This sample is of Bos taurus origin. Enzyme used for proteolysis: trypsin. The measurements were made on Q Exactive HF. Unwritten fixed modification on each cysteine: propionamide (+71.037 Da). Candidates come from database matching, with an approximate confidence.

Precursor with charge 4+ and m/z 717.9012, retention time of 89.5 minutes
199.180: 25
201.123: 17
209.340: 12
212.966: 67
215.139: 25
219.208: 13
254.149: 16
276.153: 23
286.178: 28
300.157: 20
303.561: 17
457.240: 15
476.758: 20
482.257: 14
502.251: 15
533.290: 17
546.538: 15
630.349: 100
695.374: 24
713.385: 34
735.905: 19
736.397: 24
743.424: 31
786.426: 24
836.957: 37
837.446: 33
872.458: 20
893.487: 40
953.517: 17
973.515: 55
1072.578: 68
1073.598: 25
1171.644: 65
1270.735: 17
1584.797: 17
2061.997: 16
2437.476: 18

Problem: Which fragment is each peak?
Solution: 276.153 is y_2; 533.290 is y_4; 630.349 is y_5; 743.424 is y_6; 872.458 is y_7; 973.515 is y_8; 1072.578 is y_9; 1171.644 is y_10; 1270.735 is y_11; 735.905 is y_13²⁺; 786.426 is y_14²⁺; 836.957 is y_15²⁺; 893.487 is y_16²⁺; 286.178 is b_3; 713.385 is b_8; 695.374 is b_8-H2O; 201.123 is int. SL; 215.139 is int. LT

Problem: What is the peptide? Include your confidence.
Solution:
#1 TALLDAAGVASLLTTAEVVVTEIPKEEK - confident

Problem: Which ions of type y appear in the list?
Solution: y2, y4, y5, y6, y7, y8, y9, y10, y11, y13, y14, y15 and y16.

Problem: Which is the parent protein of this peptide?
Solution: 60 kDa heat shock protein, mitochondrial (HSPD1, P31081), residues 527 to 554.

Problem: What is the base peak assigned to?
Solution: Ion: y_5. m/z: 630.349. Corresponds to the last 5 residues (PKEEK), charge 1+.

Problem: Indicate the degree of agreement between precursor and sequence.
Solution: Computed m/z 717.9009, giving +0.5 ppm error.